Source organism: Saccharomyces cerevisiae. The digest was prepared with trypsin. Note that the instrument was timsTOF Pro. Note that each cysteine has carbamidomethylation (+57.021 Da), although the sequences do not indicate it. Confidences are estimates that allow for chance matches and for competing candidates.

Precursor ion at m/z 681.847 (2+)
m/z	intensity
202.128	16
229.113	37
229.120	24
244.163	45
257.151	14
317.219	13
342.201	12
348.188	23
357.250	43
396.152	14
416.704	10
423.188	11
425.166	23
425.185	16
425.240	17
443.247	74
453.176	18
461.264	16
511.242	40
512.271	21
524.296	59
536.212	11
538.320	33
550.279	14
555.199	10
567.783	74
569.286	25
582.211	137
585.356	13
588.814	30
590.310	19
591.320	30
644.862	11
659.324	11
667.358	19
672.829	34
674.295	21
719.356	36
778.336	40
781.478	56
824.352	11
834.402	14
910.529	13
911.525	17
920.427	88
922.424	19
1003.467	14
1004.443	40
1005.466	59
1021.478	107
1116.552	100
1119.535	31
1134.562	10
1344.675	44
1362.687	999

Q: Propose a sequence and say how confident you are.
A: DIITSNEELNSK (0.90)

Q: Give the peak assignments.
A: 229.120 b2; 342.201 b3; 348.188 y3; 425.240 b4-18; 443.247 b4; 461.264 y4; 511.242 y9^2; 512.271 b5-18; 567.783 y10^2; 590.310 y5; 672.829 precursor-18^2; 719.356 y6; 920.427 y8; 1003.467 y9-18; 1004.443 y9-17; 1021.478 y9; 1116.552 y10-18; 1134.562 y10

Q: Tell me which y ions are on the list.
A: y3, y4, y5, y6, y8, y9 and y10.

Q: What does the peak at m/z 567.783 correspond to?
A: Ion y10^2 is the peak at m/z 567.783: the last 10 residues (ITSNEELNSK), charge 2+.

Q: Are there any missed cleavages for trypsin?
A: None.

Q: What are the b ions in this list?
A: b2, b3 and b4.